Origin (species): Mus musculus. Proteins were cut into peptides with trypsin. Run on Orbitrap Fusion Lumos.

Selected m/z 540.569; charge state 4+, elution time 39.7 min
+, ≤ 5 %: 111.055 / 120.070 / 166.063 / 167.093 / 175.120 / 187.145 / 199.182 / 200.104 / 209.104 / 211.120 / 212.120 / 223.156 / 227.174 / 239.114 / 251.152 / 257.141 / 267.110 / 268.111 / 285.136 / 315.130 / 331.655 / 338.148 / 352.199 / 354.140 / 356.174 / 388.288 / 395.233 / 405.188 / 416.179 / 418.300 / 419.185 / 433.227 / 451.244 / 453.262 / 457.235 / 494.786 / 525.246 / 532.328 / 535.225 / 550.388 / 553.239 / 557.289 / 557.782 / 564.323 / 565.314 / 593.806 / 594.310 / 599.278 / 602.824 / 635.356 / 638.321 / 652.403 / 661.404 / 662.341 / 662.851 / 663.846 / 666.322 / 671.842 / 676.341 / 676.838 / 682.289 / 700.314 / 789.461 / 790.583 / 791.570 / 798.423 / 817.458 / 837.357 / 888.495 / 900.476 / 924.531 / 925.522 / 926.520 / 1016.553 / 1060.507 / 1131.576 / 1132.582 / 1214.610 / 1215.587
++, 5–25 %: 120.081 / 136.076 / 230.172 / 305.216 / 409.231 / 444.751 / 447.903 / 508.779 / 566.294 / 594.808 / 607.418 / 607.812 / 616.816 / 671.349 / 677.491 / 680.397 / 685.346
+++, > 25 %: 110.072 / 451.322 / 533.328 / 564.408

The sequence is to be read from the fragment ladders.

The precursor sits at m/z 540.569 with charge 4+, so the neutral mass is 2158.247 Da.

Beginning at water plus a proton (19.018), read the y ions from the C-terminus:
y1 451.322: +432.304 = K(+304.21)
y2 564.408: +113.086 = L/I
y3 677.491: +113.083 = L/I
y4 790.583: +113.092 = L/I
Difference between MH+ and the last y ion: 1368.67 = residues left unassigned

The b series goes from the N-terminus, and its starting value is a proton (1.007):
b1 418.300: +417.293 = L/I with the terminal +304.21
b2 533.328: +115.028 = D
b3 680.397: +147.069 = F
b4 817.458: +137.061 = H
b5 888.495: +71.037 = A
b6 1016.553: +128.058 = Q
b7 1131.576: +115.023 = D

From b 1131.576, y 790.583 and the neutral mass: 238.10 = perhaps H + T (order unknown)

Result: [TMTpro]-LDFHAQD[238.10]LLLK[TMTpro], incomplete where a mass is shown. Leu and Ile weigh the same, so both are written L.

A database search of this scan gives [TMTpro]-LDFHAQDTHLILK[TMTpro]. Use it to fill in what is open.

238.10 = TH (calculated 238.107)
Peptide mass: 2158.240 Da (calculated).

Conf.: 0.99
Assignments: 451.322: y1, 564.408: y2, 677.491: y3, 790.583: y4, 418.300: b1, 533.328: b2, 680.397: b3, 817.458: b4, 409.231: b4++, 888.495: b5, 444.751: b5++, 1016.553: b6, 508.779: b6++, 1131.576: b7, 566.294: b7++, 616.816: b8++, 685.346: b9++, 457.235: b9+++, 798.423: b11++, 557.289: b7-H2O++, 557.782: b7-NH3++, 1214.610: b8-H2O, 607.812: b8-H2O++, 676.341: b9-H2O++, 676.838: b9-NH3++, 652.403: a3, 789.461: a4, 199.182: internal LI-CO, 200.104: internal AQ, 209.104: internal HA, 211.120: internal TH-CO, 223.156: internal HL-CO, 227.174: internal LI, 239.114: internal TH, 251.152: internal HL, 257.141: internal FH-CO, 285.136: internal FH, 315.130: internal AQD, 352.199: internal THL, 354.140: internal DTH, 356.174: internal FHA, 416.179: internal AQDT, 110.072: imm(H), 120.081: imm(F), 305.216: tag ion, 1132.582: b7 isotope